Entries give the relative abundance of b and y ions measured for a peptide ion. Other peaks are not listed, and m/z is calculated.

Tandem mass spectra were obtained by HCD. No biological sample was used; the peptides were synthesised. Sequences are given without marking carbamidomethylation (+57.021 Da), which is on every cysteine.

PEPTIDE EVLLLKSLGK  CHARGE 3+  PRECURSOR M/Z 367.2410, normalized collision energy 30
147.113 ... 17.9 (y1);
204.134 ... 43.6 (y2);
229.118 ... 5.1 (b2);
266.676 ... 11.5 (y5(2+));
317.218 ... 20.5 (y3);
323.218 ... 43.6 (y6(2+));
379.760 ... 57.7 (y7(2+));
404.250 ... 94.9 (y4);
436.302 ... 29.5 (y8(2+));
532.345 ... 93.6 (y5);
645.429 ... 100.0 (y6);
758.513 ... 24.4 (y7)

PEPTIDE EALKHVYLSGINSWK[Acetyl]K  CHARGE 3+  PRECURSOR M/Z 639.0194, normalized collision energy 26
147.113 ... 15.0 (y1);
201.087 ... 8.0 (b2);
317.218 ... 19.0 (y2);
339.700 ... 5.0 (b6(2+));
352.690 ... 8.0 (y5(2+));
421.232 ... 26.0 (b7(2+));
477.774 ... 21.0 (b8(2+));
481.259 ... 10.0 (y8(2+));
503.298 ... 18.0 (y3);
521.290 ... 15.0 (b9(2+));
537.801 ... 11.0 (y9(2+));
549.801 ... 30.0 (b10(2+));
579.325 ... 4.0 (b5);
590.330 ... 36.0 (y4);
606.343 ... 14.0 (b11(2+));
619.332 ... 8.0 (y10(2+));
663.364 ... 9.0 (b12(2+));
678.393 ... 29.0 (b6);
704.373 ... 86.0 (y5);
706.880 ... 4.0 (b13(2+));
737.396 ... 4.0 (y12(2+));
801.444 ... 5.0 (y13(2+));
817.457 ... 18.0 (y6);
841.457 ... 23.0 (b7);
857.986 ... 15.0 (y14(2+));
874.478 ... 53.0 (y7);
884.973 ... 4.0 (b15(2+));
954.541 ... 13.0 (b8);
961.510 ... 100.0 (y8);
1074.594 ... 30.0 (y9);
1098.594 ... 14.0 (b10);
1237.658 ... 4.0 (y10)

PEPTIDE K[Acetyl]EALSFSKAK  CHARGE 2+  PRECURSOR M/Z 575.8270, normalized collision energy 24
147.113 ... 14.0 (y1);
218.150 ... 4.0 (y2);
300.155 ... 56.0 (b2);
346.245 ... 4.0 (y3);
371.193 ... 43.0 (b3);
433.277 ... 9.0 (y4);
484.277 ... 15.0 (b4);
502.774 ... 3.0 (b9(2+));
580.345 ... 14.0 (y5);
667.377 ... 53.0 (y6);
780.461 ... 33.0 (y7);
851.499 ... 100.0 (y8);
980.541 ... 21.0 (y9);
1004.541 ... 5.0 (b9)

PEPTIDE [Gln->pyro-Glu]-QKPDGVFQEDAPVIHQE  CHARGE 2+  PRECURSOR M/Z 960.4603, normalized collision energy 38
148.060 ... 1.0 (y1);
240.134 ... 29.0 (b2);
276.119 ... 19.0 (y2);
337.187 ... 6.0 (b3);
413.178 ... 100.0 (y3);
452.214 ... 17.0 (b4);
509.235 ... 13.0 (b5);
526.262 ... 19.0 (y4);
564.254 ... 2.0 (b10(2+));
608.304 ... 19.0 (b6);
625.330 ... 4.0 (y5);
722.383 ... 20.0 (y6);
755.372 ... 7.0 (b7);
793.420 ... 11.0 (y7);
883.431 ... 5.0 (b8);
908.447 ... 3.0 (y8);
1012.473 ... 3.0 (b9);
1037.490 ... 7.0 (y9);
1127.500 ... 11.0 (b10);
1198.537 ... 10.0 (b11);
1295.590 ... 3.0 (b12);
1312.617 ... 6.0 (y11);
1394.659 ... 4.0 (b13);
1468.707 ... 1.0 (y13);
1507.743 ... 1.0 (b14)

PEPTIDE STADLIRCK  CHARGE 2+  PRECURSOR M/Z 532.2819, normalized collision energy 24
147.113 ... 10.0 (y1);
189.087 ... 51.0 (b2);
260.124 ... 4.0 (b3);
307.143 ... 13.0 (y2);
345.210 ... 11.0 (y5(2+));
375.151 ... 40.0 (b4);
402.723 ... 14.0 (y6(2+));
438.242 ... 100.0 (y7(2+));
459.229 ... 2.0 (b8(2+));
463.245 ... 38.0 (y3);
488.235 ... 21.0 (b5);
488.766 ... 44.0 (y8(2+));
576.329 ... 44.0 (y4);
601.319 ... 6.0 (b6);
689.413 ... 42.0 (y5);
757.420 ... 13.0 (b7);
804.440 ... 44.0 (y6);
875.477 ... 62.0 (y7);
917.451 ... 8.0 (b8)